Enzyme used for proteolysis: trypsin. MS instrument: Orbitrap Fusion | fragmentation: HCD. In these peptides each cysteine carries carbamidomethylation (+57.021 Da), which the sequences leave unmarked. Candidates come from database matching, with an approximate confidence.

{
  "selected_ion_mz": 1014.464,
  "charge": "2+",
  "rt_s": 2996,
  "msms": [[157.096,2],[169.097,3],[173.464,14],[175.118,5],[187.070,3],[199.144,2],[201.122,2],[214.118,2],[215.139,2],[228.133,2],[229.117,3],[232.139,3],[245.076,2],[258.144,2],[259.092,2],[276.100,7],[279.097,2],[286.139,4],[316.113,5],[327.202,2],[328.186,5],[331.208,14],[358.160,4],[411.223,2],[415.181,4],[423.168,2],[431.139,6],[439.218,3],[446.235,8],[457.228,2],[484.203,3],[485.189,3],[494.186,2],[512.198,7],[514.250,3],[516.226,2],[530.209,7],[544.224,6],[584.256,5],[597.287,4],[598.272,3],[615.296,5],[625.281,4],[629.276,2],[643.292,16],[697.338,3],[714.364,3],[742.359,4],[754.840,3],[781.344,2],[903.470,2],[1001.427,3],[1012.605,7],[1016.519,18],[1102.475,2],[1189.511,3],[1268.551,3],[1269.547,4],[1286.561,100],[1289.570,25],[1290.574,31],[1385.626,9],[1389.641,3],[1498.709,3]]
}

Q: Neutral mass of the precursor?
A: With 1.00728 as the proton mass, (m/z − 1.00728) × 2 = 2026.913 Da.

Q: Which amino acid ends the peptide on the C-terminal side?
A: Residue: arginine (R).

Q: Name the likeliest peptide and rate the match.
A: VGEEDLVPSTGYGYDDVGR, almost certain

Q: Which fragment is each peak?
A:
157.096,b2
175.118,y1
187.070,int. GE
201.122,int. DL-CO
229.117,int. DL
232.139,y2
245.076,int. ED
258.144,a3
259.092,int. EE
279.097,int. YD
286.139,b3
316.113,int. GEE
328.186,int. DLV
331.208,y3
358.160,int. EDL
415.181,b4
431.139,int. GEED
446.235,y4
457.228,int. EDLV
512.198,b5-H2O
530.209,b5
615.296,a6
625.281,b6-H2O
643.292,b6
714.364,a7
742.359,b7
781.344,y7
1001.427,y9
1102.475,y10
1189.511,y11
1268.551,y12-H2O
1269.547,y12-H2O isotope
1286.561,y12
1385.626,y13
1498.709,y14